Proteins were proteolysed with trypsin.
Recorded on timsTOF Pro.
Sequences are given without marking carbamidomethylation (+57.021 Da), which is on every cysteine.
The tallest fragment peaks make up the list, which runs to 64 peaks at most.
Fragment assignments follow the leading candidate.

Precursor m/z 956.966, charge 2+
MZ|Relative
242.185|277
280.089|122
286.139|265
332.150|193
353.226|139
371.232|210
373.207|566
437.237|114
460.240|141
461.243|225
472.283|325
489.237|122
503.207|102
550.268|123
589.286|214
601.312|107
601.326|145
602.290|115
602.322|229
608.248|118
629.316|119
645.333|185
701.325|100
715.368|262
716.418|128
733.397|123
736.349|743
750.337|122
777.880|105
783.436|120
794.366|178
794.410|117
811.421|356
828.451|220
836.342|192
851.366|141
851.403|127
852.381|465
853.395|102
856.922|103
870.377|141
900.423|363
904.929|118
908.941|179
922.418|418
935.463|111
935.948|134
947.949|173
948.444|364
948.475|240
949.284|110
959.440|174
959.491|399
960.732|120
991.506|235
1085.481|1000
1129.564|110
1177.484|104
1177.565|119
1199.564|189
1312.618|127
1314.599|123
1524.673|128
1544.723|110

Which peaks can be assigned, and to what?
373.21 → y3 +PEK
460.24 → y4 +S
589.29 → y5 +E
736.35 → y6 +F
851.37 → y7 +D
922.42 → y8 +A
1085.48 → y9 +Y
1312.62 → y11 +NL
900.42 → y15^2
242.19 → b2 +LK
371.23 → b3 +E
472.28 → b4 +T
601.33 → b5 +Q[Deamidated]
715.37 → b6 +N
828.45 → b7 +L
991.51 → b8 +Y
1177.57 → b10 +AD
1524.67 → y13-H2O
811.42 → b7-NH3
947.95 → prec-H2O^2
948.44 → prec-NH3^2

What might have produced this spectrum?
LKETQ[Deamidated]NLYADFESPEK
ID confidence: 0.98
Competing matches: none close

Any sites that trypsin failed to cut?
The enzyme failed to cut after K2, giving a count of 1.

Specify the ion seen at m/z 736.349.
It is y6 at m/z 736.349: the last 6 residues (FESPEK), charge 1+.